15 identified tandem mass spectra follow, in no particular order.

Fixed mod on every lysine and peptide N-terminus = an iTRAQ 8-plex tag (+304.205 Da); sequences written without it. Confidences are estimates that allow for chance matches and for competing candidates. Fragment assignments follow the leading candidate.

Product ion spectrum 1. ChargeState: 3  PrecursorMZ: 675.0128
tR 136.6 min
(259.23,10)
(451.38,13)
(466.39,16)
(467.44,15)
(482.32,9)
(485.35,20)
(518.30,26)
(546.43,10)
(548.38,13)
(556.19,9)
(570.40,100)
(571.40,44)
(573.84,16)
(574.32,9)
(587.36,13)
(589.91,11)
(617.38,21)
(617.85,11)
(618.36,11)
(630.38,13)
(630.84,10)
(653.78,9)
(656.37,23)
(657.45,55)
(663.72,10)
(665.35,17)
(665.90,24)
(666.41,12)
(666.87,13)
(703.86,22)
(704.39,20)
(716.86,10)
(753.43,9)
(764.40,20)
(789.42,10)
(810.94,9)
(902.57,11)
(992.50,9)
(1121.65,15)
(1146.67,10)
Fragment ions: y4 518.30, y5 617.38, y6 764.40, y8 992.50, y9 1121.65, y10(2+) 617.85, b2 546.43, b4 789.42, b5 902.57, b7 1146.67, b7(2+) 573.84, b8(2+) 630.38, b9(2+) 703.86, b10(2+) 753.43, b11(2+) 810.94
Candidates:
  LQNEIEDLM[+15.9949]VDVER	firm, 99%
Elemental formula: C78[13C]7H143N22[15N]O31S
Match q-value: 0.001
Order taken from the database: L1-Q2, N3-E4, V12-R14

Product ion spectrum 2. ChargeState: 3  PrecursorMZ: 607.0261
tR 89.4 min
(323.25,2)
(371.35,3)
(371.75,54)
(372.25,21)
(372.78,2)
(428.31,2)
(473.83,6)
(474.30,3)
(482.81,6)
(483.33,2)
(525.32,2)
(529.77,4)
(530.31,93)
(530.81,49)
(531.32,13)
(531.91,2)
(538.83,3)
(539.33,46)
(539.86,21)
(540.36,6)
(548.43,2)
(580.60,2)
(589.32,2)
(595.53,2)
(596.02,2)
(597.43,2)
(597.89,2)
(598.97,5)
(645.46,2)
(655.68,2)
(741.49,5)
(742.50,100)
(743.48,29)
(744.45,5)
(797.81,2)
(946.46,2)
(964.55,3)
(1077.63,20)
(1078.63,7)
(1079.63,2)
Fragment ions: y3(2+) 323.25, y4 742.50, y4(2+) 371.75, b6 964.55, b6(2+) 482.81, b7 1077.63, b7(2+) 539.33, b6-H2O(2+) 473.83, y2-H2O or b7-H2O(2+) 530.31, y4+i 743.48, b7+i 1078.63
Candidates:
  APQVYTIPPPK	good, 90%
Elemental formula: C72[13C]14H139N19[15N]2O21
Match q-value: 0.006
Order taken from the database: A1-T6, P9-K11

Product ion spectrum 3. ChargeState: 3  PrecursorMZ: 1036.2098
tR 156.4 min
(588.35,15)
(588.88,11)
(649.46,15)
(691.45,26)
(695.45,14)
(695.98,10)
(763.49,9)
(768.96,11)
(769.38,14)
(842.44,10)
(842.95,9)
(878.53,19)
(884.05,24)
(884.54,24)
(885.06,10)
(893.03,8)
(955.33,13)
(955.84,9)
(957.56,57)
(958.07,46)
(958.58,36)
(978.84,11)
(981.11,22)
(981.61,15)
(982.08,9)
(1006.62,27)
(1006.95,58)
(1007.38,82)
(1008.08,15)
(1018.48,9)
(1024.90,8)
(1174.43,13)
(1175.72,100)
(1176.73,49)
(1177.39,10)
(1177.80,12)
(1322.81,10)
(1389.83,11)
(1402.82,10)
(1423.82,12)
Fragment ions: y3 649.46, y4 763.49, y5 878.53, y8 1175.72, y8(2+) 588.35, y9 1322.81, y10 1423.82, b4 691.45, b12 1389.83, b12(2+) 695.45, b13(2+) 768.96, b14(2+) 842.44, b15(2+) 893.03, b15-H2O(2+) 884.05, b16-H2O(2+) 957.56, y8+i 1176.73
Candidates:
  AMALPSSGEGLAFFTFPSIDNPTK	good, 90%
Elemental formula: C128[13C]14H220N32[15N]2O41S
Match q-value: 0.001
Order taken from the database: A1-L4, P5-A12, P17-I19, P22-K24

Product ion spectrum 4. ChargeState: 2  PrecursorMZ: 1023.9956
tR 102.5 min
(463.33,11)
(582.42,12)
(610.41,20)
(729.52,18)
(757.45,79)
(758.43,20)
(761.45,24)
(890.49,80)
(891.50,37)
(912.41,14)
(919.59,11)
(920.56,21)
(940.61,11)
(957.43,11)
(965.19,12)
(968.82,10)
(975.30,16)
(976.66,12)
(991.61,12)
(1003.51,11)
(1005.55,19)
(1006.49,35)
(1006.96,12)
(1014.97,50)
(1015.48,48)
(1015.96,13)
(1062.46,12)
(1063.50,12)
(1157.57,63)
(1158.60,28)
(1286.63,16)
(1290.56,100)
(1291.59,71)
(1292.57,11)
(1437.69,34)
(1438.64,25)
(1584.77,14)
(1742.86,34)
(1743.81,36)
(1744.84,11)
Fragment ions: y8 761.45, y9 890.49, y10 1005.55, y11 1062.46, y13 1290.56, y14 1437.69, y15 1584.77, b2 463.33, b3 610.41, b4 757.45, b8 1157.57, b9 1286.63, a3 582.42, a4 729.52, parent-H2O(2+) 1014.97, b4+i 758.43, y9+i 891.50, b8+i 1158.60, y13+i 1291.59, y14+i 1438.64
Candidates:
  GTFFPMGDEGASSQVGR	good, 90%
Elemental formula: C81[13C]7H135N24[15N]O29S
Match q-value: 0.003
Order taken from the database: G1-T2, P5-M6, G10-R17

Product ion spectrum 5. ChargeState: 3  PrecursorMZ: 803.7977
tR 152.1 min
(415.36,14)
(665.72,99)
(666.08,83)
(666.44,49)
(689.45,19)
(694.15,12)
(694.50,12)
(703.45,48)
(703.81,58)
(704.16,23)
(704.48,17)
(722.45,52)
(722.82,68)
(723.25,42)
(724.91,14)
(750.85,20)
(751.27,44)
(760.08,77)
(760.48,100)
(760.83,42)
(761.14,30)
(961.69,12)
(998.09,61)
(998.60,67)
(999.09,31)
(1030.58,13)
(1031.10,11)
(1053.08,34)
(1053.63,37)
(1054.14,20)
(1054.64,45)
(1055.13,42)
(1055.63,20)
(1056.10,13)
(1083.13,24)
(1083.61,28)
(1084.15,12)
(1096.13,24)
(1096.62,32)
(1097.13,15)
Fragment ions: y4 415.36, y6 961.69, b10(2+) 689.45, b11(2+) 724.91, b13(2+) 998.09, b14(2+) 1054.64, b15(2+) 1083.13
Candidates:
  LAPDYDALDVANKIGII	good, 90%
Elemental formula: C96[13C]14H181N25[15N]2O32
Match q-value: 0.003
Order taken from the database: L1-V10, N12-K13

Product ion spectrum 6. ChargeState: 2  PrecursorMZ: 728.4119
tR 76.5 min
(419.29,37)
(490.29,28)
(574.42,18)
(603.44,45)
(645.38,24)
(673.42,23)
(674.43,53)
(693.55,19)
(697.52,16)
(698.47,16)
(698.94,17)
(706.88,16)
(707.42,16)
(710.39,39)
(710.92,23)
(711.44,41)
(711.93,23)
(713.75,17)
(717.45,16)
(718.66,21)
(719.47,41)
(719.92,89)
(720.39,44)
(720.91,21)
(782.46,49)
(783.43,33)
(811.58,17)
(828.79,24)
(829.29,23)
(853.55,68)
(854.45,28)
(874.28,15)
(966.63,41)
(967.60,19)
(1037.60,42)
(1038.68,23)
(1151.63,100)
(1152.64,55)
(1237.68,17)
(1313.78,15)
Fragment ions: y5 574.42, y6 645.38, y7 782.46, y8 853.55, y9 966.63, y10 1037.60, b1 419.29, b2 490.29, b3 603.44, b4 674.43, b5 811.58, parent-H2O(2+) 719.47, parent-NH3(2+) 720.39, y8+i 854.45, y9+i 967.60, y10+i 1038.68
Candidates:
  NALAHALQSAR	firm, 99%
Elemental formula: C55[13C]7H106N21[15N]O18
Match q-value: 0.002
Order taken from the database: L7-R11

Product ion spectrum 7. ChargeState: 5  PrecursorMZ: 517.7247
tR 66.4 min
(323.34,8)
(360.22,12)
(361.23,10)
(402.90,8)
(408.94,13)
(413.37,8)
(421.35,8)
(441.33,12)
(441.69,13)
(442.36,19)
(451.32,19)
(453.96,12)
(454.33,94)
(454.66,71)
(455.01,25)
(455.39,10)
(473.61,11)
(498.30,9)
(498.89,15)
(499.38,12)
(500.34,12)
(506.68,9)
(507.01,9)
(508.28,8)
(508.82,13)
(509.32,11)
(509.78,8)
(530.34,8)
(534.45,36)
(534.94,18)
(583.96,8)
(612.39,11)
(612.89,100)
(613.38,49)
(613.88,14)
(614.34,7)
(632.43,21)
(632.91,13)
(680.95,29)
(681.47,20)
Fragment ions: y1 451.32, y4(2+) 534.45, y5(2+) 583.96, y6(2+) 632.43, y7(2+) 680.95, y7(3+) 454.33, b3(2+) 498.30, b5(2+) 612.89
Candidates:
  KEETQPPVALKK	firm, 99%
Elemental formula: C89[13C]28H202N28[15N]4O31
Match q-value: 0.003
Order taken from the database: K1-E3, T4-Q5, A9-K11

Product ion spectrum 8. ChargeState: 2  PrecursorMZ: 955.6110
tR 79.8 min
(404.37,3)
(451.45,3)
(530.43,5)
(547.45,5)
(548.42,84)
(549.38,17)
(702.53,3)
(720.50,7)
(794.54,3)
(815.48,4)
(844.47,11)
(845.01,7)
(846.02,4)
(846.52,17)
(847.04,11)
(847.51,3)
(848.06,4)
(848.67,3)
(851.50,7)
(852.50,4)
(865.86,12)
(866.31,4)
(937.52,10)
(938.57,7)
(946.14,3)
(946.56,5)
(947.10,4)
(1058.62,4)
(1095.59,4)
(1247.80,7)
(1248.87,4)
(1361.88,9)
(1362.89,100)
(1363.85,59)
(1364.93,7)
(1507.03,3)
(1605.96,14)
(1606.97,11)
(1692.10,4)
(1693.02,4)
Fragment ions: y1 451.45, y2 548.42, y4 1095.59, y8 1507.03, b1 404.37, b4 702.53, b5 815.48, b6 1247.80, b7 1362.89, y2-H2O 530.43, parent-H2O(2+) 946.56, y2+i 549.38, b6+i 1248.87, b7+i 1363.85
Candidates:
  VGQLLKDPK	firm, 99%
Elemental formula: C66[13C]21H152N21[15N]3O22
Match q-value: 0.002
Order taken from the database: G2-L4

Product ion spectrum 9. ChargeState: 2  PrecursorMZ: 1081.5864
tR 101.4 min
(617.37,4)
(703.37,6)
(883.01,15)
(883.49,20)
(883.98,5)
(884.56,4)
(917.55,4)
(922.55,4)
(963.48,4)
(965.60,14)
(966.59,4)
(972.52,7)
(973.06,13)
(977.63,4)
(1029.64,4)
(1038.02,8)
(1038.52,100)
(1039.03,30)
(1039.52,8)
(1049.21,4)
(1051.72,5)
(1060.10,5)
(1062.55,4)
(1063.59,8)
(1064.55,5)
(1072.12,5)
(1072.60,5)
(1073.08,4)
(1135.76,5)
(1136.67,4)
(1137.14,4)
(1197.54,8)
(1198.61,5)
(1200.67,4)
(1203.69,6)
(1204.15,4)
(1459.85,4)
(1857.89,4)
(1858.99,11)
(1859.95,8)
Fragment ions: y5 703.37, y7 963.48, y9 1197.54, b3 965.60, b7 1459.85, b10 1858.99, parent-H2O(2+) 1072.60, b3+i 966.59, y9+i 1198.61, b10+i 1859.95
Candidates:
  LKDYAFIHFDER	good, 90%
Elemental formula: C87[13C]14H152N24[15N]2O26
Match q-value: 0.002
Order taken from the database: L1-D3, Y4-A5, F6-I7, H8-D10, E11-R12

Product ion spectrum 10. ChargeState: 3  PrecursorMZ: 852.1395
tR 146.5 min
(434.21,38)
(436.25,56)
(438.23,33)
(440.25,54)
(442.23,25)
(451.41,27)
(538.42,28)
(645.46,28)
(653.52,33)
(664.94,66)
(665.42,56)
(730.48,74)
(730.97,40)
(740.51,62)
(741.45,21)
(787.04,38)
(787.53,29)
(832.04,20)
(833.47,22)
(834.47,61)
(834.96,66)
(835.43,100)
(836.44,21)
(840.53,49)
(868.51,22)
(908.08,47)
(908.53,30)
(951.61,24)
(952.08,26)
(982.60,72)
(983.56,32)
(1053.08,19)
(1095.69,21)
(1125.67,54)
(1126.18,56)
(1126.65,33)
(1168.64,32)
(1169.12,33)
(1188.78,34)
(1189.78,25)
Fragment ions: y1 451.41, y2 538.42, y3 653.52, y4 740.51, y5 868.51, y6 982.60, y7 1095.69, y13(2+) 834.47, b8 1188.78, b11(2+) 730.48, b12(2+) 787.04, b14(2+) 908.08, b15(2+) 951.61, b10-H2O(2+) 664.94, b3 or b9(2+) 645.46, y4+i 741.45, y6+i 983.56, b8+i 1189.78
Candidates:
  LQVELDSVTGLLNQSDSK	firm, 99%
Elemental formula: C96[13C]14H188N28[15N]2O38
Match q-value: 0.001
Order taken from the database: L1-L5, D6-V8, T9-L11

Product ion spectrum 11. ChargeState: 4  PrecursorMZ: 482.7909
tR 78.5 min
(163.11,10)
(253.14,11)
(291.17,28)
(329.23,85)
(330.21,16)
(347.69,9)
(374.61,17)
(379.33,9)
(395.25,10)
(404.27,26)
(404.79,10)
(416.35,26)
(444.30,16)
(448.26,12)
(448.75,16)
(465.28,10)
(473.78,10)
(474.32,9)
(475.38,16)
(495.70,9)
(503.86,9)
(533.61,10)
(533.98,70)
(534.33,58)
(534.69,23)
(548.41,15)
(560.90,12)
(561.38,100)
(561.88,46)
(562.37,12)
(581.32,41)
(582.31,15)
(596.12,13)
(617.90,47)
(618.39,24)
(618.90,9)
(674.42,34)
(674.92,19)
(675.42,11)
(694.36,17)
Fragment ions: y3 329.23, y4 444.30, y5 581.32, y5(2+) 291.17, y6 694.36, y6(2+) 347.69, y7(2+) 404.27, b2 475.38, b4(2+) 503.86, b5(2+) 561.38, b6(2+) 617.90, b7(2+) 674.42, b9(3+) 534.33, y5+i 582.31
Candidates:
  GIVKDIIHDPGR	firm, 99%
Elemental formula: C72[13C]14H146N24[15N]2O23
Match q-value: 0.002
Order taken from the database: G1-I2, V3-K4, P10-R12

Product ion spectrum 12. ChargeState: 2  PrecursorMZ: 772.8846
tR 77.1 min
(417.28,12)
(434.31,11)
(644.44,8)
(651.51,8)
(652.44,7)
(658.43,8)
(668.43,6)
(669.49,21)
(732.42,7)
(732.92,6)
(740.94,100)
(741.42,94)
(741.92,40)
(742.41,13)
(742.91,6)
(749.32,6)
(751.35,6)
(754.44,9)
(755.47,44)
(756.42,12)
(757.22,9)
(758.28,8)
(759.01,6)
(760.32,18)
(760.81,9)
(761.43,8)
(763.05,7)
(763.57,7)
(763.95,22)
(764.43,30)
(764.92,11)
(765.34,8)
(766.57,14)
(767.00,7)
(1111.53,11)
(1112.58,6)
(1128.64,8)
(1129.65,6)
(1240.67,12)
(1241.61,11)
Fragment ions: y3 417.28, y9 1111.53, b1 434.31, b7 1128.64, parent-H2O(2+) 763.95, y9+i 1112.58, b7+i 1129.65
Candidates:
  EAFTIM[+15.9949]DQNR	good, 90%
Elemental formula: C58[13C]7H105N18[15N]O22S
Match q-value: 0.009
Order taken from the database: A2-D7, Q8-R10

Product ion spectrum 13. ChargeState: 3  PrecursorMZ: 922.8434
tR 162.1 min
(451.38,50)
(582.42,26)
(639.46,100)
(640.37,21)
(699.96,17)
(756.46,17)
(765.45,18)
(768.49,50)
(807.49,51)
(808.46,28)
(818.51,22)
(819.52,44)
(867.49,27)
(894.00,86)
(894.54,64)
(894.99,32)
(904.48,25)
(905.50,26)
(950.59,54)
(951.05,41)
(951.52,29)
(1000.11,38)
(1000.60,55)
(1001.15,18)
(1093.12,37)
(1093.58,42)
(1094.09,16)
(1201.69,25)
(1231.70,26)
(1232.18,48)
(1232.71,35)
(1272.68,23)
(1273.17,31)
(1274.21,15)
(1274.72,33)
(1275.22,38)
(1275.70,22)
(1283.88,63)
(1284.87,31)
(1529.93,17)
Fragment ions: y1 451.38, y2 582.42, y3 639.46, y4 768.49, y5 867.49, b9 1201.69, b12 1529.93, b12(2+) 765.45, b14(2+) 894.00, b15(2+) 950.59, b16(2+) 1000.11, b18(2+) 1093.58, b11-H2O(2+) 699.96, b12-H2O(2+) 756.46, y3+i 640.37
Candidates:
  VIQGDGVDINTLQEIVEGMK	good, 90%
Elemental formula: C106[13C]14H204N30[15N]2O39S
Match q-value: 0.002
Order taken from the database: V1-I9, N10-L12, Q13-E14

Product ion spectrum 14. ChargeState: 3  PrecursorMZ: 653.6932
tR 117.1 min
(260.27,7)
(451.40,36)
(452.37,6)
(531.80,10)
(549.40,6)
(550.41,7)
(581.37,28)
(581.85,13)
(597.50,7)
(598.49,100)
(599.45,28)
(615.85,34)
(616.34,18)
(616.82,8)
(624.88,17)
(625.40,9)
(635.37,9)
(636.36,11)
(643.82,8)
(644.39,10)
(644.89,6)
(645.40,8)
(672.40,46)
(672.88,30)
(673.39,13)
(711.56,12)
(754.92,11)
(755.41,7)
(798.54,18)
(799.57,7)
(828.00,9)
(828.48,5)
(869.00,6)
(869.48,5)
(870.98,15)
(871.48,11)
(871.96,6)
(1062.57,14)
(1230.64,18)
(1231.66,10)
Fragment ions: y1 451.40, y2 598.49, y3 711.56, y4 798.54, b7 1062.57, b7(2+) 531.80, b8(2+) 581.37, b9(2+) 624.88, b11(2+) 754.92, b9-H2O 1230.64, b9-H2O(2+) 615.85, b10-H2O(2+) 672.40, y1+i 452.37, y2+i 599.45, y4+i 799.57, b9-H2O+i 1231.66
Candidates:
  ELAEAEDVSIFK	good, 90%
Elemental formula: C74[13C]14H143N19[15N]2O28
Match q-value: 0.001
Order taken from the database: E1-D7

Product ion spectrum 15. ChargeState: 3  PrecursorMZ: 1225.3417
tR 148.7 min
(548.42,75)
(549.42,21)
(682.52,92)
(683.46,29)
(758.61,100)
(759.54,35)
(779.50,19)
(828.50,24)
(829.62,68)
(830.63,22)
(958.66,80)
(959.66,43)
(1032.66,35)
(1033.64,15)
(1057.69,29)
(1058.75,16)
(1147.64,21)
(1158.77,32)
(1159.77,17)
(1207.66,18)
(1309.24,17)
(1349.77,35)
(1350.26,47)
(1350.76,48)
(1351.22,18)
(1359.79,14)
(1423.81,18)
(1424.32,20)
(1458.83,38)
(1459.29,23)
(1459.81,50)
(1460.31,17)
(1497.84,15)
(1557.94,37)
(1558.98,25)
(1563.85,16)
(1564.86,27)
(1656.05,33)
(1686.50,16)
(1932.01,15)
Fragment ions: y2 548.42, y4 758.61, y5 829.62, y6 958.66, y7 1057.69, y8 1158.77, y12 1558.98, y13 1656.05, y13(2+) 828.50, b3 682.52, b4 779.50, b7 1032.66, b8 1147.64, b12 1557.94, b16 1932.01, b23(2+) 1309.24, b28(2+) 1563.85, b24-H2O(2+) 1349.77, b26(2+) or b11 1458.83, y2+i 549.42, b3+i 683.46, y4+i 759.54, y5+i 830.63, y6+i 959.66, b7+i 1033.64, y8+i 1159.77
Candidates:
  YTLPPGVDPTLVSSSLSPEGTLTVEAPLPK	firm, 99%
Elemental formula: C153[13C]14H273N37[15N]2O52
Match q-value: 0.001
Order taken from the database: Y1-L3, P5-V7, P9-V12, S13-L16, E19-L22, P27-L28, P29-K30

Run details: Species: Rattus norvegicus. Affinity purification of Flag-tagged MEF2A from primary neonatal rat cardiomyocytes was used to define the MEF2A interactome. Sample details: strain: Sprague Dawley; material: primary neonatal cardiomyocytes; treatment: anti-Flag immunoprecipitation; medium: DMEM/F12 with 10% fetal bovine serum; mixed conditions: 3 Flag-MEF2A transfected and 3 non-transfected control IPs. The protein sample was treated with trypsin for digestion. Spectra were acquired by CID fragmentation; the instrument was Orbitrap Fusion. Fragment m/z values are accurate only to about 0.5.